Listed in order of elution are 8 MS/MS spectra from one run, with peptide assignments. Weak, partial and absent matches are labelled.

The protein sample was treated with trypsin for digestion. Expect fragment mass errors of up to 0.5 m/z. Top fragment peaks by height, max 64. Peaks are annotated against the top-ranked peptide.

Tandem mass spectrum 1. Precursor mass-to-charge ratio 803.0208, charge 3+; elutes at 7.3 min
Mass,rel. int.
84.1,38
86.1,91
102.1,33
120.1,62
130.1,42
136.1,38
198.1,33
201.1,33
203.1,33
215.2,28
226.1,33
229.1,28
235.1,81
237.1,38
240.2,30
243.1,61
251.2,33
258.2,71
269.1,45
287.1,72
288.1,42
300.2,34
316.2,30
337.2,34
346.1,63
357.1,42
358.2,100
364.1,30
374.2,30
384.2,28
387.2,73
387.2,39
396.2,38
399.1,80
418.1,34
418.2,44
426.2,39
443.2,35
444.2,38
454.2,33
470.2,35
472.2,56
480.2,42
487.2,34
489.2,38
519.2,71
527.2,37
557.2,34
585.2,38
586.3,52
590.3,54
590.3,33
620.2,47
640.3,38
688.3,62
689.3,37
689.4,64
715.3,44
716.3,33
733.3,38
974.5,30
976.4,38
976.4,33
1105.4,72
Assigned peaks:
374.2 y3
489.2 y4
201.1 b2
444.2 b4
229.1 y2-NH3
287.1 a3
Likeliest peptide: AENEETATEDKAENKEEDQVK
Probability correct: 60%
Alternatives: anything else, 40%

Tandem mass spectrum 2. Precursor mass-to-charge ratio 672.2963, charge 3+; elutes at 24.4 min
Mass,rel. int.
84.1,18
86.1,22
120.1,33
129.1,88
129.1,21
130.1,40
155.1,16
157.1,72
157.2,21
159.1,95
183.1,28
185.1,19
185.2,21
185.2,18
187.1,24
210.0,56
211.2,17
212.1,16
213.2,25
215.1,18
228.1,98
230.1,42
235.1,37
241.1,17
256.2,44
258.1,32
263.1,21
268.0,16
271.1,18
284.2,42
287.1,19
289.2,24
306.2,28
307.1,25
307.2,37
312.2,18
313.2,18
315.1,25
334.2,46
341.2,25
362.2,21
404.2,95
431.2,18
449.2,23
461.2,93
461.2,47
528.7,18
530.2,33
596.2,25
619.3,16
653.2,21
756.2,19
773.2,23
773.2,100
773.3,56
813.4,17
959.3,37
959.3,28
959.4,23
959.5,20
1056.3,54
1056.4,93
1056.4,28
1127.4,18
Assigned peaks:
307.2 y2
258.1 b2
129.1 y1-H2O
289.2 y2-H2O
449.2 y3-H2O
619.3 y5-H2O
241.1 b2-NH3
756.2 b6-NH3
230.1 a2
773.2 b6 or y12++
86.1 Imm-L/I
120.1 Imm-F
Likeliest peptide: EKPDRFPC[Carbamidomethyl]TSC[Carbamidomethyl]GLC[Carbamidomethyl]C[Carbamidomethyl]K
Probability correct: 90%

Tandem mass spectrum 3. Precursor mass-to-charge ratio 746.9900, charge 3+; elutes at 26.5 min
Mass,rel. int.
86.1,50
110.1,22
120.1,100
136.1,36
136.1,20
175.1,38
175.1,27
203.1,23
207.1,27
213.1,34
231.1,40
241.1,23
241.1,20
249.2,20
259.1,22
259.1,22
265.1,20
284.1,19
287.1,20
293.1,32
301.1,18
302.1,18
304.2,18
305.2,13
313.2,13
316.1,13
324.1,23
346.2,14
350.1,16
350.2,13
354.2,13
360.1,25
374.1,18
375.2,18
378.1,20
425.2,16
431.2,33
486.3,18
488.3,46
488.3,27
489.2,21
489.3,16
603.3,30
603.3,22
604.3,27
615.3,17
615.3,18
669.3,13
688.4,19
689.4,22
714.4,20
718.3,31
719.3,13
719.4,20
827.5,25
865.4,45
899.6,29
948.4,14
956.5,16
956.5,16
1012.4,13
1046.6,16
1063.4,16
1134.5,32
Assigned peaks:
175.1 y1
304.2 y2
375.2 y3
488.3 y4
603.3 y5
718.3 y6
865.4 y7
1012.4 y8
302.1 b3
431.2 b4
287.1 y2-NH3
284.1 b3-H2O
86.1 Imm-L/I
120.1 Imm-F
136.1 Imm-Y
719.3 y6 iso1
Likeliest peptide: ATEEIYEGFADM[Oxidation]FDDLAER with an M+1 precursor
Probability correct: 90%

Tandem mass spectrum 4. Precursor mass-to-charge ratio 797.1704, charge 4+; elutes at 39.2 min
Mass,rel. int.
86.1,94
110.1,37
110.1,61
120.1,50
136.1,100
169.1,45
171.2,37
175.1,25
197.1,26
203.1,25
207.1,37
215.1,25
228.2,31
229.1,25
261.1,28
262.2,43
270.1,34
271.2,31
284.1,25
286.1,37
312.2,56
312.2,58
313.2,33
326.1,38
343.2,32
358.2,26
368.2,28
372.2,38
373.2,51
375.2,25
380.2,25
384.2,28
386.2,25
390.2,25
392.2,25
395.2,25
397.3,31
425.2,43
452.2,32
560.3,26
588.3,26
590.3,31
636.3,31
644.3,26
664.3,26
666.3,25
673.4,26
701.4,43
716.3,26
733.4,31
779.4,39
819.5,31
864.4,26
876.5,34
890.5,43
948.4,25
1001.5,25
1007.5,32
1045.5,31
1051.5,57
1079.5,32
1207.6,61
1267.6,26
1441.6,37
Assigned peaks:
203.1 y3++
588.3 y9++
666.3 y11++
1051.5 y19++
1079.5 y20++
171.2 b2
284.1 b3
397.3 b4
644.3 b13++
386.2 y3-H2O
701.4 y19+++ or b14++
864.4 y15++ or b18++
86.1 Imm-L/I
120.1 Imm-F
136.1 Imm-Y
Likeliest peptide: IGLISSQTNNGAMNGIGVQVGYKQFFGEKK
Probability correct: 90%

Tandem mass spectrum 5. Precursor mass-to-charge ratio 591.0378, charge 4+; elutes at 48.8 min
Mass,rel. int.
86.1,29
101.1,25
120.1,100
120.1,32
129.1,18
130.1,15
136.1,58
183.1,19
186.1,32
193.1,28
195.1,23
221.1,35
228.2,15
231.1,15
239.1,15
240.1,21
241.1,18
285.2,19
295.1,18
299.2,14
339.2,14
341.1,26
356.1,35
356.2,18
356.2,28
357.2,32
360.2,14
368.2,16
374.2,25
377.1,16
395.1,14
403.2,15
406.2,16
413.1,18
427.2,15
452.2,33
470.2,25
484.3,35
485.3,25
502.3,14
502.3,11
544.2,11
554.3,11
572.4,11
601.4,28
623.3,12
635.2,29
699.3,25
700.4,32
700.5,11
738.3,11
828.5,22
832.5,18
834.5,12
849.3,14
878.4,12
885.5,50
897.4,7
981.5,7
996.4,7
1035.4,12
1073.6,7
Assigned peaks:
832.5 y7
374.2 b3
470.2 b8++
996.4 b9
129.1 y1-H2O
878.4 b15-H2O++
356.1 b6++ or b3-H2O
413.1 y10+++ or b7++
86.1 Imm-L/I
120.1 Imm-F
Likeliest peptide: EPFSHLLDGEQEM[Oxidation]MLKEAIK
Probability correct: 40%
Alternatives: EPFSHLLDGEQEMM[Oxidation]LKEAIK, 5%; anything else, 55%

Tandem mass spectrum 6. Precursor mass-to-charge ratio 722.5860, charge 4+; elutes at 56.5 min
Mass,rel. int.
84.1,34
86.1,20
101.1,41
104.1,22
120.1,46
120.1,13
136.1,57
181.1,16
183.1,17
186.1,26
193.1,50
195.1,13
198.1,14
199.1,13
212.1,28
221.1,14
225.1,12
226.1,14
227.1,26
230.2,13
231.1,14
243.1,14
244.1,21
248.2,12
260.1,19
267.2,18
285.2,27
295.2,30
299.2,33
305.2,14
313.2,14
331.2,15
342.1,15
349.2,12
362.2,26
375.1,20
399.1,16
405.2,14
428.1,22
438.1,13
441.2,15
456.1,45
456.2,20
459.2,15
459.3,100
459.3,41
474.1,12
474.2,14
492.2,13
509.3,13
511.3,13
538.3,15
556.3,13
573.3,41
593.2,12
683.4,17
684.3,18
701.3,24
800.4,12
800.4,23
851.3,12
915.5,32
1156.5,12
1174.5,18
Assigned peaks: no assignments
Likeliest peptide: no peptide assigned

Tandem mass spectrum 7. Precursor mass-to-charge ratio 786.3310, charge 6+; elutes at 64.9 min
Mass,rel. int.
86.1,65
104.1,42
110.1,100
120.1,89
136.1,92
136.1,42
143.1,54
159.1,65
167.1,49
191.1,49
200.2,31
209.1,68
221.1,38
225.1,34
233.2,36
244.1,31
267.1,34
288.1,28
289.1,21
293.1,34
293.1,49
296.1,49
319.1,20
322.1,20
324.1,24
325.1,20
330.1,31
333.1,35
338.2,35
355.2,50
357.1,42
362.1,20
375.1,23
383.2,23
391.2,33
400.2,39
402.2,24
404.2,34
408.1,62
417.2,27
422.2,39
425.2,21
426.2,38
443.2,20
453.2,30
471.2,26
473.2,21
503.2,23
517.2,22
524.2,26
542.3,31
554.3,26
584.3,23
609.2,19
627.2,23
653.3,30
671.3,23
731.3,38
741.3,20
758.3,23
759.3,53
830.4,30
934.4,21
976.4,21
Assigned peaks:
627.2 y5
517.2 b8++
609.2 y5-H2O
503.2 b4-H2O
86.1 Imm-L/I
110.1 Imm-H
120.1 Imm-F
136.1 Imm-Y
Likeliest peptide: C[Carbamidomethyl]VFNQNIRQDIKNYYSQQC[Carbamidomethyl]C[Carbamidomethyl]TM[Oxidation]C[Carbamidomethyl]GASGNSENTQIEVDHK
Probability correct: 60%
Alternatives: anything else, 40%

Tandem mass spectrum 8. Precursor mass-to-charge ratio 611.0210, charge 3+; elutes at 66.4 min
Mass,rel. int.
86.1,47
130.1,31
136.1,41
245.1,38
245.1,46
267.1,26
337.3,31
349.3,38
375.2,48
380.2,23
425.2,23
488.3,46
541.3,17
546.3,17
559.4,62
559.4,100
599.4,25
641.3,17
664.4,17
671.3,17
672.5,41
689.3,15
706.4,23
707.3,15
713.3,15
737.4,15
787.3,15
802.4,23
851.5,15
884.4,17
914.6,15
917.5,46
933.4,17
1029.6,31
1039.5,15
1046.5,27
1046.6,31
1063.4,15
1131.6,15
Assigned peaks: no assignments
Likeliest peptide: unknown